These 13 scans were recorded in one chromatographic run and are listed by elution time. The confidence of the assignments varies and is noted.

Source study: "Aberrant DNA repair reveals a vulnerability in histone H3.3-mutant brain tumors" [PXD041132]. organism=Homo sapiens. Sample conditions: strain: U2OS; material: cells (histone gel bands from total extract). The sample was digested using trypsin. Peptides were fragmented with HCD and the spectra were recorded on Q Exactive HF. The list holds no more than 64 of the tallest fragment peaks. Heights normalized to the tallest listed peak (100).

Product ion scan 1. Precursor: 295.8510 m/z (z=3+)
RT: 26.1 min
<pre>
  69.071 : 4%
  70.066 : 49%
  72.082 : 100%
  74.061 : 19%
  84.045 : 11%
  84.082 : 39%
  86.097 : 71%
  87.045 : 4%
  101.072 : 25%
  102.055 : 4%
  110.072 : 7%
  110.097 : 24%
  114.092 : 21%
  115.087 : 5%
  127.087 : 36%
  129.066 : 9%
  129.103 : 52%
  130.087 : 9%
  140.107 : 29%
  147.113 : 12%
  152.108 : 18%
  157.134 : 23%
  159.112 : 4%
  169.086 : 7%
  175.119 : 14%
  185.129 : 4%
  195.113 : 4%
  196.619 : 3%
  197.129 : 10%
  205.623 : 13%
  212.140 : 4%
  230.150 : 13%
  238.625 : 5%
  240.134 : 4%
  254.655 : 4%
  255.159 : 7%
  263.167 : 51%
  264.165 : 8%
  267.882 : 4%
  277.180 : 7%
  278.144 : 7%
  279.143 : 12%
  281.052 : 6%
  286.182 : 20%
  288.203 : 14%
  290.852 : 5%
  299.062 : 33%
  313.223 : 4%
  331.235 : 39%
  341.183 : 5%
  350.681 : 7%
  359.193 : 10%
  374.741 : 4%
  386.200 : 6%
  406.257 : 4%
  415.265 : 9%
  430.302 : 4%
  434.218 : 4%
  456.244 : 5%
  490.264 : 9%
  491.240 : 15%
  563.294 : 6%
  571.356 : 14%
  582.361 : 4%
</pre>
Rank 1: TKEPVK(prop)K (probable)
Interpreted peaks:
- y1, 147.113
- y1++, 74.061
- y2, 331.235
- y3, 430.302
- b2, 230.150
- b3, 359.193
- b4, 456.244
- y1-H2O, 129.103
- y1-NH3, 130.087
- y2-H2O, 313.223
- b2-H2O, 212.140
- b3-H2O, 341.183
- imm. P, 70.066
- imm. V, 72.082
- imm. E-H2O, 84.045
- imm. K-NH3, 84.082
- imm. E, 102.055

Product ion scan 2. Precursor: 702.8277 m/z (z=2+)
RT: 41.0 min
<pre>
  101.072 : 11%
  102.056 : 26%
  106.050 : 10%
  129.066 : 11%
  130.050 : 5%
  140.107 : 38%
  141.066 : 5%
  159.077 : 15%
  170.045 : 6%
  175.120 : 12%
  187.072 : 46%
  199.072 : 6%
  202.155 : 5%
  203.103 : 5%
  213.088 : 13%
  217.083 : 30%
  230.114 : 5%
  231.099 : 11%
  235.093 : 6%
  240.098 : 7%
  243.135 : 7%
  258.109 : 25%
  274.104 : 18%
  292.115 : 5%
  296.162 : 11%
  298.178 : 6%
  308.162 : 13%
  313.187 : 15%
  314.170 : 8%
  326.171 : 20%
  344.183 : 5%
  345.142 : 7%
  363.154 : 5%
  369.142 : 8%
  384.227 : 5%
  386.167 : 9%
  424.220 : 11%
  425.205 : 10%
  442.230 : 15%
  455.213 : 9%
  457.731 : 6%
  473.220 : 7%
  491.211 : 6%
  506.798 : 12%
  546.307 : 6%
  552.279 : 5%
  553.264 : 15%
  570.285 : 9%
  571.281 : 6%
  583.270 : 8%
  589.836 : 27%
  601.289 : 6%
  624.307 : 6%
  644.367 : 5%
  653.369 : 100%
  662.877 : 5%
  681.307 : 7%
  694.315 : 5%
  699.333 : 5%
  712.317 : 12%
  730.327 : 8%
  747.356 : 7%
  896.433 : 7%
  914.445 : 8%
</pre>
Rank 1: ETIEQEK(prop)QAGES (probable)
Interpreted peaks:
- y1, 106.050
- y2, 235.093
- y3, 292.115
- y4, 363.154
- y5, 491.211
- b2, 231.099
- b3, 344.183
- b4, 473.220
- b5, 601.289
- b6, 730.327
- b7, 914.445
- b7++, 457.731
- y2-H2O, 217.083
- y3-H2O, 274.104
- y4-H2O, 345.142
- b2-H2O, 213.088
- b3-H2O, 326.171
- b4-H2O, 455.213
- b5-H2O, 583.270
- b6-H2O, 712.317
- b7-H2O, 896.433
- a1, 102.056
- a2, 203.103
- prec-NH3++, 694.315
- AGE-H2O internal, 240.098
- AGE internal, 258.109
- K(prop)QA internal, 384.227
- QAGE internal, 386.167
- QEK(prop)-H2O internal, 424.220
- QEK(prop) internal, 442.230
- imm. Q, 101.072

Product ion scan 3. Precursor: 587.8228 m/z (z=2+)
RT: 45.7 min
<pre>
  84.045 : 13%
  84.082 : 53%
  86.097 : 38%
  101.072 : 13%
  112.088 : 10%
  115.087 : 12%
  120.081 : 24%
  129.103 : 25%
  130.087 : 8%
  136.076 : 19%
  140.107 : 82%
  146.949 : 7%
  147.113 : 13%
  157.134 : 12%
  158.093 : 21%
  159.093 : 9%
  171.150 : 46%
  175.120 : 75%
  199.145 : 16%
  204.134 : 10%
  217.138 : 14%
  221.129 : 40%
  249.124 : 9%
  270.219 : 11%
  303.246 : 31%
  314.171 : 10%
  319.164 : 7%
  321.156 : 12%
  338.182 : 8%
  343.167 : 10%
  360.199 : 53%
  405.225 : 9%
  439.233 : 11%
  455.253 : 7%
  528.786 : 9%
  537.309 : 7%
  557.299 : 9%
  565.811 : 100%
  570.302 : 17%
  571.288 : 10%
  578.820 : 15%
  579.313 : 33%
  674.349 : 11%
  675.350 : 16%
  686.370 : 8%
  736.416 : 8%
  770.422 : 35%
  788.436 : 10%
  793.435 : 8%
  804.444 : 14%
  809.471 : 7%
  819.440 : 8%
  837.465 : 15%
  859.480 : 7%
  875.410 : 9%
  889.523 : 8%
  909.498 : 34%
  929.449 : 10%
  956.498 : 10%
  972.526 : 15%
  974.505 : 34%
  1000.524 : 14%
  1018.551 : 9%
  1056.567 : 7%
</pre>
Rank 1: TFRK(prop)FTYR (probable)
Interpreted peaks:
- y1, 175.120
- y2, 338.182
- y3, 439.233
- y5, 770.422
- b2, 249.124
- b3, 405.225
- b5, 736.416
- b6, 837.465
- b7, 1000.524
- y1-NH3, 158.093
- y2-NH3, 321.156
- y6-NH3, 909.498
- y6-NH3++, 455.253
- y7-NH3, 1056.567
- y7-NH3++, 528.786
- b5-NH3++, 360.199
- a2, 221.129
- a6, 809.471
- prec-H2O++, 578.820
- prec-NH3++, 579.313
- imm. R-NH3, 112.088
- imm. F, 120.081
- imm. Y, 136.076

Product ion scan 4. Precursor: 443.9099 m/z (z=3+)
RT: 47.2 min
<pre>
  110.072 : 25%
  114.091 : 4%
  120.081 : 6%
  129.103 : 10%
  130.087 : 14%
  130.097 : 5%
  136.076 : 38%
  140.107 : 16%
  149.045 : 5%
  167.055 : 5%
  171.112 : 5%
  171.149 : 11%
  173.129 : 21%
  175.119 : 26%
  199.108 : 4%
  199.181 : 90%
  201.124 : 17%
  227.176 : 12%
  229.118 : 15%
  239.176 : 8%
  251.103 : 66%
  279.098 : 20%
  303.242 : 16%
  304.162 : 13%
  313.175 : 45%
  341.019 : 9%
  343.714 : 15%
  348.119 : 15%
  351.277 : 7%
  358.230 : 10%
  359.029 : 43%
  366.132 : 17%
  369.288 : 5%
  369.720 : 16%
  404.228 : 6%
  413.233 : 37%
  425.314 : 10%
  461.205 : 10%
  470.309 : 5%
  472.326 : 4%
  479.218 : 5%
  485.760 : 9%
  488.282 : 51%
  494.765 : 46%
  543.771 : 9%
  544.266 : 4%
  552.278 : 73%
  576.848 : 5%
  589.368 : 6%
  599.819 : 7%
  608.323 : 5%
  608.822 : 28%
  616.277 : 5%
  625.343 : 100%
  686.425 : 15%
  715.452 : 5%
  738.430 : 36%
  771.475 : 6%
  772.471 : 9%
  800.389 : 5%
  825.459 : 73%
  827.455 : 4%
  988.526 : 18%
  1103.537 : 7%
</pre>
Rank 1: LLDYSLHK(prop)ER (probable)
Interpreted peaks:
- y1, 175.119
- y2, 304.162
- y3, 488.282
- y4, 625.343
- y4++, 313.175
- y5, 738.430
- y5++, 369.720
- y6, 825.459
- y6++, 413.233
- y7, 988.526
- y7++, 494.765
- y8++, 552.278
- y9++, 608.822
- b2, 227.176
- y4-NH3, 608.323
- y6-H2O++, 404.228
- y7-H2O++, 485.760
- y8-NH3++, 543.771
- y9-H2O++, 599.819
- a2, 199.181
- SL-CO internal, 173.129
- SL internal, 201.124
- LD internal, 229.118
- YS internal, 251.103
- DY internal, 279.098
- DYS-H2O internal, 348.119
- DYS internal, 366.132
- LDYS internal, 479.218
- imm. H, 110.072
- imm. Y, 136.076

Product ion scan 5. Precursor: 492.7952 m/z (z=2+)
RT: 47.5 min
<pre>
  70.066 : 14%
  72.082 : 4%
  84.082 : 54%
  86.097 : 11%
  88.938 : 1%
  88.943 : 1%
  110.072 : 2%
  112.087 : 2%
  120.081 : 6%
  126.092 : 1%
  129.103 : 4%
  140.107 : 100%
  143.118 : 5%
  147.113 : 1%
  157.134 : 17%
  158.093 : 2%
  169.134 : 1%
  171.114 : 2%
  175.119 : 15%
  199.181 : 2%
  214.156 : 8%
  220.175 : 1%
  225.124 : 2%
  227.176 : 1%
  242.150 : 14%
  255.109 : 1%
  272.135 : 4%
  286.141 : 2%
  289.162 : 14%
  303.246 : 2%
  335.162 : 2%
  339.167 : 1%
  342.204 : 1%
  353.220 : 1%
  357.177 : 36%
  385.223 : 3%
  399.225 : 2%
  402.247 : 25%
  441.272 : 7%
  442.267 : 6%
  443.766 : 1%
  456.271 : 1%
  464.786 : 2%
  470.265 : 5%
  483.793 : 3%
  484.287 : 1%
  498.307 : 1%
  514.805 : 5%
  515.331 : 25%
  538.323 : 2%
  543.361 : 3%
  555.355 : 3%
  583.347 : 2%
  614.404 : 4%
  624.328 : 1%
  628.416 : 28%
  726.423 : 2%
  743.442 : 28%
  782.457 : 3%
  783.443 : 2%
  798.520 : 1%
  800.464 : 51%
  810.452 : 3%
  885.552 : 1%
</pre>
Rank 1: K(prop)GDLLLNR (likely) / (prop)-KGDLLLNR (unlikely)
Same sequence; the site is what is uncertain.
Interpreted peaks for the first candidate:
- y1, 175.119
- y2, 289.162
- y3, 402.247
- y4, 515.331
- y5, 628.416
- y6, 743.442
- y7, 800.464
- b2, 242.150
- b3, 357.177
- b4, 470.265
- b5, 583.347
- y1-NH3, 158.093
- y2-NH3, 272.135
- y3-NH3, 385.223
- y4-NH3, 498.307
- y7-H2O, 782.457
- y7-NH3, 783.443
- b2-NH3, 225.124
- b3-H2O, 339.167
- a1, 157.134
- a2, 214.156
- a4, 442.267
- a5, 555.355
- prec-H2O++, 483.793
- prec-NH3++, 484.287
- LL-CO internal, 199.181
- LL internal, 227.176
- GDL internal, 286.141
- DLL internal, 342.204
- GDLL internal, 399.225
- imm. L/I, 86.097
- imm. R-NH3, 112.087

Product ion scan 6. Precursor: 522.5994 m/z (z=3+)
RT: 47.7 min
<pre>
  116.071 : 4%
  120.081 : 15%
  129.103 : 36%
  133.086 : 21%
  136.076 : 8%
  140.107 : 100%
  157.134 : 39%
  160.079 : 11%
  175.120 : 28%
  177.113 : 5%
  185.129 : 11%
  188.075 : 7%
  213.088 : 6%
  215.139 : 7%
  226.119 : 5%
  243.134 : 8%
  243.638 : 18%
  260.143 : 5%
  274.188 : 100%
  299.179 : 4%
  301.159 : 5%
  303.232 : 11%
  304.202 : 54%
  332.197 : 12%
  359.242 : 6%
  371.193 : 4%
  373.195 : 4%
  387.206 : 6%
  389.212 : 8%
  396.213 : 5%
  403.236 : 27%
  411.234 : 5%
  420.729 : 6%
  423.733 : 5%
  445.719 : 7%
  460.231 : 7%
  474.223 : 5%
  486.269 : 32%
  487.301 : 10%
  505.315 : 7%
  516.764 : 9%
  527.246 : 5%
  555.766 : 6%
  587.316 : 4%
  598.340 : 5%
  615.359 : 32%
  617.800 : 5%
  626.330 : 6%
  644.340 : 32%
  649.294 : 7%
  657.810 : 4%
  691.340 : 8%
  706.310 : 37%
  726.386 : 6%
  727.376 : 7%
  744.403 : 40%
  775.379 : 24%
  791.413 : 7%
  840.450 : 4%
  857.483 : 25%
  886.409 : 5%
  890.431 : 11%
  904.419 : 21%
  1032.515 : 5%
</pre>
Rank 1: K(prop)FAMKEMGTPDVR (likely) / (prop)-KFAMKEMGTPDVR (unlikely)
Same sequence; the site is what is uncertain.
Interpreted peaks for the first candidate:
- y1, 175.120
- y2, 274.188
- y3, 389.212
- y4, 486.269
- y4++, 243.638
- y5, 587.316
- y6, 644.340
- y7, 775.379
- y8, 904.419
- y9, 1032.515
- y9++, 516.764
- y11++, 617.800
- y12++, 691.340
- b2, 332.197
- b3, 403.236
- b6, 791.413
- b6++, 396.213
- y6-H2O, 626.330
- y8-H2O, 886.409
- b6-H2O++, 387.206
- a1, 157.134
- a2, 304.202
- PD internal, 213.088
- MK internal, 260.143
- imm. F, 120.081

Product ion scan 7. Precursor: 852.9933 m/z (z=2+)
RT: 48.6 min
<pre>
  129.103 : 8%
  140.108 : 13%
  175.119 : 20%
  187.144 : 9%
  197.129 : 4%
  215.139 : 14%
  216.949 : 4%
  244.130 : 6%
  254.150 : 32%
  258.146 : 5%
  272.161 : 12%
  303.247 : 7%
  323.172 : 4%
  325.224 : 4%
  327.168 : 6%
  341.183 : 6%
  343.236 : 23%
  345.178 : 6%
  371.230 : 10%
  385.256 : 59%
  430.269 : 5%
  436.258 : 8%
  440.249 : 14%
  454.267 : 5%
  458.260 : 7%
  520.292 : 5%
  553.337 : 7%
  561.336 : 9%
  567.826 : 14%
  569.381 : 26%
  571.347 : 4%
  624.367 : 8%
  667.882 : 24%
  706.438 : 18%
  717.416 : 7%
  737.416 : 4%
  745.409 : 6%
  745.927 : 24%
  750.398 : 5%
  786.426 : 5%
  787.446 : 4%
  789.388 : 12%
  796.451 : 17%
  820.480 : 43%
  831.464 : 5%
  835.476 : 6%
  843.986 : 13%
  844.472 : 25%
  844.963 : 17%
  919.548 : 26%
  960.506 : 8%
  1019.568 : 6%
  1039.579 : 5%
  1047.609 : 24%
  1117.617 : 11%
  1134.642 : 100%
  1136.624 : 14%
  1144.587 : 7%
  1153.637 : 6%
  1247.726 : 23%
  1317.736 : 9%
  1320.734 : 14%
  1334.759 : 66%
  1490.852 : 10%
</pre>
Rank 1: LTGVSISQVNHK(prop)PLR (probable)
Interpreted peaks:
- y1, 175.119
- y3, 385.256
- y4, 569.381
- y5, 706.438
- y6, 820.480
- y7, 919.548
- y8, 1047.609
- y9, 1134.642
- y9++, 567.826
- y10, 1247.726
- y10++, 624.367
- y11, 1334.759
- y11++, 667.882
- y12++, 717.416
- y13, 1490.852
- y13++, 745.927
- y14++, 796.451
- b2, 215.139
- b3, 272.161
- b4, 371.230
- b5, 458.260
- b6, 571.347
- b12, 1320.734
- y9-NH3, 1117.617
- y11-NH3, 1317.736
- y13-NH3++, 737.416
- y14-H2O++, 787.446
- b2-H2O, 197.129
- b3-H2O, 254.150
- b5-H2O, 440.249
- b6-H2O, 553.337
- a2, 187.144
- a4, 343.236
- a5, 430.269
- prec-H2O++, 843.986
- prec-NH3++, 844.472
- GVS internal, 244.130
- TGV internal, 258.146
- TGVS internal, 345.178

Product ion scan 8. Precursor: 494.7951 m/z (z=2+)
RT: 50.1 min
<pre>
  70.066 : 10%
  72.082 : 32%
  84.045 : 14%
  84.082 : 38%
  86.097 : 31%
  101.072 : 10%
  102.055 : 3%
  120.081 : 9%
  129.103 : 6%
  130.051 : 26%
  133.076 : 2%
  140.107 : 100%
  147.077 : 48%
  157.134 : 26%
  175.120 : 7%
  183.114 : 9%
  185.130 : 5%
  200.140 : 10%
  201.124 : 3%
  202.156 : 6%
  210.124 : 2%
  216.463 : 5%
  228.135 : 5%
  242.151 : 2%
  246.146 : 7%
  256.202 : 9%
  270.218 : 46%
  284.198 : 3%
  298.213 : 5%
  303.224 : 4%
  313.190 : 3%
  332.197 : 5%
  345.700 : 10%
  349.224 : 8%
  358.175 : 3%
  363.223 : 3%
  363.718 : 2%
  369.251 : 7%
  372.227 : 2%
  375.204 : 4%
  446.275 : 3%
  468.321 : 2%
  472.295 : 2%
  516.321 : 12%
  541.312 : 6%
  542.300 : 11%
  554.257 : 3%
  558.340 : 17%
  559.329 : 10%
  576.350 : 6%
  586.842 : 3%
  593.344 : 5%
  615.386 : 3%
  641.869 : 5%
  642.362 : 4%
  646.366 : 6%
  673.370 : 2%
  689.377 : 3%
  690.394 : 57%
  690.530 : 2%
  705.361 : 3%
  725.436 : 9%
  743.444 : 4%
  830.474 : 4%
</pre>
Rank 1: QVFK(prop)K(prop)VQ (probable)
Interpreted peaks:
- y1, 147.077
- y2, 246.146
- b2, 228.135
- b3, 375.204
- b4, 559.329
- b5, 743.444
- b5++, 372.227
- y1-NH3, 130.051
- b2-H2O, 210.124
- b3-NH3, 358.175
- b4-H2O, 541.312
- b4-NH3, 542.300
- b5-H2O, 725.436
- b5-H2O++, 363.223
- b5-NH3++, 363.718
- a1, 101.072
- a2, 200.140
- K(prop)K(prop)V internal, 468.321
- FK(prop)K(prop) internal, 516.321
- VFK(prop)K(prop) internal, 615.386
- imm. V, 72.082
- imm. Q-NH3, 84.045
- imm. F, 120.081

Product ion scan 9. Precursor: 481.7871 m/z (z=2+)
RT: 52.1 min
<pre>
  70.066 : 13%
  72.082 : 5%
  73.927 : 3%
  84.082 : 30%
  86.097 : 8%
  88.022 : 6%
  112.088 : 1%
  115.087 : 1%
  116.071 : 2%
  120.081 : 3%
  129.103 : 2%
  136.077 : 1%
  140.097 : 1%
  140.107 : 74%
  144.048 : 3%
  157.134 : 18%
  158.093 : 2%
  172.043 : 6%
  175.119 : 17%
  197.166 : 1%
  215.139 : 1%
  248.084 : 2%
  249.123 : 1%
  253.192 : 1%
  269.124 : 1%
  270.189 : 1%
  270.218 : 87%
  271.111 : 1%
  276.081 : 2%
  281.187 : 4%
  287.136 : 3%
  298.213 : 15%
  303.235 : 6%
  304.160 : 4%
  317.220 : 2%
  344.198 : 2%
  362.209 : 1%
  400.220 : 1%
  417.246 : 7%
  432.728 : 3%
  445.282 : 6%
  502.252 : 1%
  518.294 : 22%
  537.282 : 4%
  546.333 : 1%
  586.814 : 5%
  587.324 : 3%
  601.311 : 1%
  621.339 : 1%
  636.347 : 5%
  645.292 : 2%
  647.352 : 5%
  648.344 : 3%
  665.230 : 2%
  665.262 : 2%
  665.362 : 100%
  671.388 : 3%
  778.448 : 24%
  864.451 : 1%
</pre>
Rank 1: K(prop)LFTIER (probable)
Interpreted peaks:
- y1, 175.119
- y2, 304.160
- y3, 417.246
- y4, 518.294
- y5, 665.362
- y6, 778.448
- b2, 298.213
- b3, 445.282
- b4, 546.333
- y1-NH3, 158.093
- y2-NH3, 287.136
- y3-NH3, 400.220
- y5-H2O, 647.352
- b2-NH3, 281.187
- a1, 157.134
- a2, 270.218
- TI internal, 215.139
- FT internal, 249.123
- LFT-H2O internal, 344.198
- LFT internal, 362.209
- imm. L/I, 86.097
- imm. R-NH3, 112.088
- imm. F, 120.081

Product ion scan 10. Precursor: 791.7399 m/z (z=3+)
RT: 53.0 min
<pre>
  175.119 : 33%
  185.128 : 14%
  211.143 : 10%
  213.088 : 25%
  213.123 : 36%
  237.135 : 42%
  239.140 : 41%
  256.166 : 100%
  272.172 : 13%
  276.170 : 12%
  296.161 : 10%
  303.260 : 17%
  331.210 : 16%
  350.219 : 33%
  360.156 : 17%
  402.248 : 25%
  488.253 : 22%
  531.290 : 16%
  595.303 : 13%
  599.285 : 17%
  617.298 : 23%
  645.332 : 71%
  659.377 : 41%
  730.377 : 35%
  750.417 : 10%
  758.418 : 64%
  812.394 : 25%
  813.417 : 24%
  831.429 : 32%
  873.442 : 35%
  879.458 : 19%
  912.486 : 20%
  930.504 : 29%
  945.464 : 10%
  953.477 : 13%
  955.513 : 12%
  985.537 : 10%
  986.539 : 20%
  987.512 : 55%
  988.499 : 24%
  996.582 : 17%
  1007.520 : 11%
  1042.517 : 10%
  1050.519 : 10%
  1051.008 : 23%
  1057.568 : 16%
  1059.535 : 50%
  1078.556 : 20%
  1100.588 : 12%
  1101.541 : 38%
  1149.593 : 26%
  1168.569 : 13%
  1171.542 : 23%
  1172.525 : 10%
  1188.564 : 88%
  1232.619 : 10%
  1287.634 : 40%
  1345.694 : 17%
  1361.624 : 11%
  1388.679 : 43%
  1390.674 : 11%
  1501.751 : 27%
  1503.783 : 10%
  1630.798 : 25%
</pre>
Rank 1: AK(prop)PDFKELTVSNNDINEAGVR (probable)
Interpreted peaks:
- y1, 175.119
- y3, 331.210
- y4, 402.248
- y5, 531.290
- y6, 645.332
- y7, 758.418
- y8, 873.442
- y10, 1101.541
- y11, 1188.564
- y12, 1287.634
- y13, 1388.679
- y14, 1501.751
- y15, 1630.798
- y19++, 1059.535
- b2, 256.166
- b8, 985.537
- b19++, 1050.519
- y11-NH3, 1171.542
- y19-NH3++, 1051.008
- b2-NH3, 239.140
- PD internal, 213.088
- FK internal, 276.170
- PDF internal, 360.156
- PDFK internal, 488.253
- PDFKE internal, 617.298
- PDFKEL internal, 730.377

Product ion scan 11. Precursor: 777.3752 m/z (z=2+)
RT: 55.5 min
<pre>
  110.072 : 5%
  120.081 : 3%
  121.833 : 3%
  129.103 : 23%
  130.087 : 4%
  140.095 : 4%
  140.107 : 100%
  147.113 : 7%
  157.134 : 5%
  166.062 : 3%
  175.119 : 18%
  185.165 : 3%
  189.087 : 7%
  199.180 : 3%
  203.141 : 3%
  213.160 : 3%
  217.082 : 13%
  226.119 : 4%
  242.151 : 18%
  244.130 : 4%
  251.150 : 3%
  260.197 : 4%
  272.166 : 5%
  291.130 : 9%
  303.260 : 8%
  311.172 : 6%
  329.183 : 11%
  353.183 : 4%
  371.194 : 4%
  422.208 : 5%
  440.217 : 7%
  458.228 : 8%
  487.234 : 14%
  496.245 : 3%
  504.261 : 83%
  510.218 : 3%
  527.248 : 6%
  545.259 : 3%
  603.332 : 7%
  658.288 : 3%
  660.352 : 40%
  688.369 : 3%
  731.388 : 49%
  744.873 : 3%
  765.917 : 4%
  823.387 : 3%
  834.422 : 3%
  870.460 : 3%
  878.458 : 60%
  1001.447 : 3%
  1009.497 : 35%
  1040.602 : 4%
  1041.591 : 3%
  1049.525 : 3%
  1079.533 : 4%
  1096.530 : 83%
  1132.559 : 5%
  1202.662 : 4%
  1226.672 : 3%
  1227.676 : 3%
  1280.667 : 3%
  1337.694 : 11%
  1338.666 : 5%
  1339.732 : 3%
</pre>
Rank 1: SEGK(prop)SMFAGVPTMR (probable)
Interpreted peaks:
- y1, 175.119
- y4, 504.261
- y5, 603.332
- y6, 660.352
- y7, 731.388
- y8, 878.458
- y9, 1009.497
- y10, 1096.530
- b2, 217.082
- b4, 458.228
- b5, 545.259
- y4-NH3, 487.234
- y9-H2O++, 496.245
- b4-H2O, 440.217
- b5-H2O, 527.248
- b6-H2O, 658.288
- a2, 189.087
- GK(prop) internal, 242.151
- GK(prop)S-H2O internal, 311.172
- GK(prop)S internal, 329.183
- EGK(prop)-H2O internal, 353.183
- EGK(prop) internal, 371.194
- imm. F, 120.081

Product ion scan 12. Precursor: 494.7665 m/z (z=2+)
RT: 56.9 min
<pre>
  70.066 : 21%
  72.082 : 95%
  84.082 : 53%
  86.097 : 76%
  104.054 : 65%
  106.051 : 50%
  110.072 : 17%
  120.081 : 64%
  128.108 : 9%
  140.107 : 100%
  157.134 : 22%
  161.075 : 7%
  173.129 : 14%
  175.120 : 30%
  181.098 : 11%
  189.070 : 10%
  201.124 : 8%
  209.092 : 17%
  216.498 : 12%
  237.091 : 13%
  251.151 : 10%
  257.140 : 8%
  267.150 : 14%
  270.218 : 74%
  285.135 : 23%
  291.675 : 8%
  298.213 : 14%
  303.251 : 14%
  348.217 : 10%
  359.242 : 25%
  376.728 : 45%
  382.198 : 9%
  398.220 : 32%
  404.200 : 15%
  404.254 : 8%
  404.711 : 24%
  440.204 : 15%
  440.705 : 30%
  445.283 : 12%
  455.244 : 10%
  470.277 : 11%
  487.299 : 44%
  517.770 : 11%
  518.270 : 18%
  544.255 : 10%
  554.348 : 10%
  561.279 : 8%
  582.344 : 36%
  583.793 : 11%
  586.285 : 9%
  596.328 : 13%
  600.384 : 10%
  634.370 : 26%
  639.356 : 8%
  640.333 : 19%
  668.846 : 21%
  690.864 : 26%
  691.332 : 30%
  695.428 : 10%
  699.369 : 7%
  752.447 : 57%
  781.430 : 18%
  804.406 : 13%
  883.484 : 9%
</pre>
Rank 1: K(prop)LFHLGMS (probable)
Interpreted peaks:
- y1, 106.051
- y2, 237.091
- y5, 544.255
- y6, 691.332
- y7, 804.406
- b2, 298.213
- b3, 445.283
- b4, 582.344
- b4++, 291.675
- b5, 695.428
- b5++, 348.217
- b6, 752.447
- b6++, 376.728
- b7, 883.484
- a1, 157.134
- a2, 270.218
- a4, 554.348
- GM-CO internal, 161.075
- GM internal, 189.070
- HL internal, 251.151
- FH-CO internal, 257.140
- FH internal, 285.135
- LFH internal, 398.220
- FHLG internal, 455.244
- imm. L/I, 86.097
- imm. M, 104.054
- imm. H, 110.072
- imm. F, 120.081

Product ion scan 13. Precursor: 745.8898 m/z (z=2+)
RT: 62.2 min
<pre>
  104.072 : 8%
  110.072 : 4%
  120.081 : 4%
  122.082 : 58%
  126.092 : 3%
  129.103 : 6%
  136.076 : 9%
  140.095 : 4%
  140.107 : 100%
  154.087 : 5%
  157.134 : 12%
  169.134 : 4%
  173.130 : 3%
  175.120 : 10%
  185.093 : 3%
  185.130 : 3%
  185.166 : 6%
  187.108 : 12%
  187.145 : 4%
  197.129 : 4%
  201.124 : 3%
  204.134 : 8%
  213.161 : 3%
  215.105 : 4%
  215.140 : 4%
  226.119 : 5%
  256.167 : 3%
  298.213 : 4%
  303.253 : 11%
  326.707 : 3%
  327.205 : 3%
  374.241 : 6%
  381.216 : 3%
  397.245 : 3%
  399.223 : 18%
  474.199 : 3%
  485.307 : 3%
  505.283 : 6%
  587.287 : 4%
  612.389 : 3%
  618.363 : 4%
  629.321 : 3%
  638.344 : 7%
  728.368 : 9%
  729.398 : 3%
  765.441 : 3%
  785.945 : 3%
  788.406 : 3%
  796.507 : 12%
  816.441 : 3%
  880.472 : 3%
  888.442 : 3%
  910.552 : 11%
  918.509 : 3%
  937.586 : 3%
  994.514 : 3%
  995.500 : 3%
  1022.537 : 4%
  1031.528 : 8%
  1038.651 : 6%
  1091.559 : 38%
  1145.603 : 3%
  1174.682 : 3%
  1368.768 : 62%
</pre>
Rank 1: DVK(prop)PDNFLMGLGK isolated at M+1 (probable)
Interpreted peaks:
- y2, 204.134
- y4, 374.241
- y5, 505.283
- y6, 618.363
- y7, 765.441
- y9, 994.514
- y10, 1091.559
- y11++, 638.344
- b2, 215.105
- b3, 399.223
- b10++, 587.287
- y1-H2O, 129.103
- b3-H2O, 381.216
- a2, 187.108
- PDNF internal, 474.199
- imm. F, 120.081